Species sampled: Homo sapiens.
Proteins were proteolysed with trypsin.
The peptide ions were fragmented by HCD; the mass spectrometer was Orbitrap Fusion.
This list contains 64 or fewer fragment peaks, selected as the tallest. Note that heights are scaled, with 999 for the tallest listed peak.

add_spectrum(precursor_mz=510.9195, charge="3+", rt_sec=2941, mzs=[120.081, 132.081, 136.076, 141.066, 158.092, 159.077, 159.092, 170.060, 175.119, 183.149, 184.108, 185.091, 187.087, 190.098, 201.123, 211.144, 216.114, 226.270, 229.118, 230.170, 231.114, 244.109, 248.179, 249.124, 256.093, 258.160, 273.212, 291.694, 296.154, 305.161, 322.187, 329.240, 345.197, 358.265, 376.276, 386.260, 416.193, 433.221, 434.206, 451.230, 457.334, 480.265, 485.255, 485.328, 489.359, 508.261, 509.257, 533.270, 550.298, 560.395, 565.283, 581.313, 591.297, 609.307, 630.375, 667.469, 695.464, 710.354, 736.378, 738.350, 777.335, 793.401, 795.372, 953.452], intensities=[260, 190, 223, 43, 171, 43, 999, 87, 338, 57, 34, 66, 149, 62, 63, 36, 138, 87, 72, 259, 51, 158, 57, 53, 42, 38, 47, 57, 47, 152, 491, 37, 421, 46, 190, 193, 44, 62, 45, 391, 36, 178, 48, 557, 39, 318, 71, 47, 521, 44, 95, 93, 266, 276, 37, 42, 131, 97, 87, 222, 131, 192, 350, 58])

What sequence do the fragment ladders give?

The neutral mass is 1529.737 Da for the 3+ precursor at m/z 510.9195.

y ladder (C-terminus first), start = water + proton (19.018):
y1 175.119: +156.101 = R
y2 322.187: +147.068 = F
y3 451.230: +129.043 = E
y4 550.298: +99.068 = V
y5 736.378: +186.080 = W
y6 793.401: +57.023 = G
Mass difference, last y ion to MH+: 737.34 = a gap, left open

b series, N-terminal end first, starting from the mass of a proton (1.007):
b1 345.197: +344.190 = D with the terminal +229.16
b2 508.261: +163.064 = Y
b3 609.307: +101.046 = T
b4 738.350: +129.043 = E
b5 795.372: +57.022 = G

Matched peptide: (+229.16)-DYTEGWVEFR. Calculated mass: 1529.735 Da.

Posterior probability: 99%
Fragment matches: 120.081 [immonium F], 136.076 [immonium Y], 158.092 [y1-NH3], 159.092 [immonium W], 175.119 [y1], 201.123 [int(VE-CO)], 216.114 [int(GW-CO)], 229.118 [int(VE)], 230.170 [whole tag], 244.109 [int(GW)], 305.161 [y2-NH3], 322.187 [y2], 345.197 [b1], 433.221 [y3-H2O], 434.206 [y3-NH3], 451.230 [y3], 480.265 [a2], 508.261 [b2], 533.270 [y4-NH3], 550.298 [y4], 581.313 [a3], 591.297 [b3-H2O], 609.307 [b3], 710.354 [a4], 736.378 [y5], 738.350 [b4], 793.401 [y6], 795.372 [b5]